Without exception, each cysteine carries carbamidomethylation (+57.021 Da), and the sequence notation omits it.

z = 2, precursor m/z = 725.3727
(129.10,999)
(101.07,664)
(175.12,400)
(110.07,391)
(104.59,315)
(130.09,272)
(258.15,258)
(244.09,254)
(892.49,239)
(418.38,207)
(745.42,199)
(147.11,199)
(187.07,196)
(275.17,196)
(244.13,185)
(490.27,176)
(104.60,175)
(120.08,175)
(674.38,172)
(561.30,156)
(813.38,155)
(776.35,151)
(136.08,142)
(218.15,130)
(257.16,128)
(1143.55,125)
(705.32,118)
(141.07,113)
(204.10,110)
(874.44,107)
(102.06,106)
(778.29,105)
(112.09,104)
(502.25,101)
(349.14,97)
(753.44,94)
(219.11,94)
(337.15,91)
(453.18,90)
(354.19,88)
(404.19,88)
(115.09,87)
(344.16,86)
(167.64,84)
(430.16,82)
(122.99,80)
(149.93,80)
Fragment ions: 129.10 y1-H2O | 101.07 Imm-Q | 130.09 y1-NH3 | 258.15 y2-NH3 | 892.49 y8 | 745.42 y7 | 147.11 y1 | 187.07 b2 | 275.17 y2 | 490.27 y4 | 120.08 Imm-F | 674.38 y6 | 561.30 y5 | 776.35 b7 | 257.16 y2-H2O | 705.32 b6 | 344.16 b6-H2O++ | 430.16 b4
First choice: ADQDKFALASQQK (99%)
Molecular formula: C62H100N18O22
Precursor mass error: +3.4 ppm
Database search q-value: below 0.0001
Organism: Bordetella bronchiseptica
Precursor neutral mass: 1448.731 Da
Order not fixed by the main ion series: A1-D2, Q3-D4, S10-Q11

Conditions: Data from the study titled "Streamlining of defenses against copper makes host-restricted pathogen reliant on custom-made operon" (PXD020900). The sample is from Bordetella bronchiseptica. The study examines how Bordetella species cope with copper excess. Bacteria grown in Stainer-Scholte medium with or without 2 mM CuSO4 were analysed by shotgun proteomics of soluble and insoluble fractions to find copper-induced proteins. Experimental condition: material: cells; medium: Stainer-Scholte medium. Protease for the digest: trypsin. Instrument: Q Exactive.